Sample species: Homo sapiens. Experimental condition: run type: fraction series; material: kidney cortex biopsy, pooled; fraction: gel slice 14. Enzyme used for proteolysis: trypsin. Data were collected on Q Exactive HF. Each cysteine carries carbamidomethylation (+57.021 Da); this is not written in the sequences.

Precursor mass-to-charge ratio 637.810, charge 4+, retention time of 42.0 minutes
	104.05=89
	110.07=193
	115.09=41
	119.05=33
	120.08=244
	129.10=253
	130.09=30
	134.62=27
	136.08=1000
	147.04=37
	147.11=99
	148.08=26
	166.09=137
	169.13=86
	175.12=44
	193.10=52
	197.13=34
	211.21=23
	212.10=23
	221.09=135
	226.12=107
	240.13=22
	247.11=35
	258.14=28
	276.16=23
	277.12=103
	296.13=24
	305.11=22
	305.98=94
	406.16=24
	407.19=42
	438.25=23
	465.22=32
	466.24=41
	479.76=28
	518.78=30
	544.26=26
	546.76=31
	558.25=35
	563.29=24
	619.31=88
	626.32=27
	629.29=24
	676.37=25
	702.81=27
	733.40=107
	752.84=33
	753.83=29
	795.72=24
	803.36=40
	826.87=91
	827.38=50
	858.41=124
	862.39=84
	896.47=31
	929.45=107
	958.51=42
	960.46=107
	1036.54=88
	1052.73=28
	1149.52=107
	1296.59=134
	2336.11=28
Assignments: imm. M (104.05); imm. H (110.07); imm. F (120.08); y1-H2O (129.10); y1-NH3 (130.09); imm. Y (136.08); y1 (147.11); int PV-CO (169.13); a2 (193.10); int PV (197.13); b2 (221.09); int PQ (226.12); y2-H2O (258.14); y2 (276.16); int SAH (296.13); y3 (407.19); y8^2+ (465.22); y4 (544.26); y9^2+ (546.76); b6 (629.29); y22^3+ (795.72); y14^2+ (826.87); y7 (858.41); y15^2+ (862.39); b9 (896.47); y8 (929.45); y17^2+ (960.46); y10 (1149.52); y11 (1296.59)
Match: YGLSAHPVAPQMFGYAGKEHMEK - very strong, 99%
Modified residues: none; Calculated mass: 2547.2039 Da; Protein match: Sterol carrier protein 2 (SCP2, P22307); Species: Homo sapiens; Residues the ladder does not order: L3-H6, P7-V8, P10-M12, G17-E19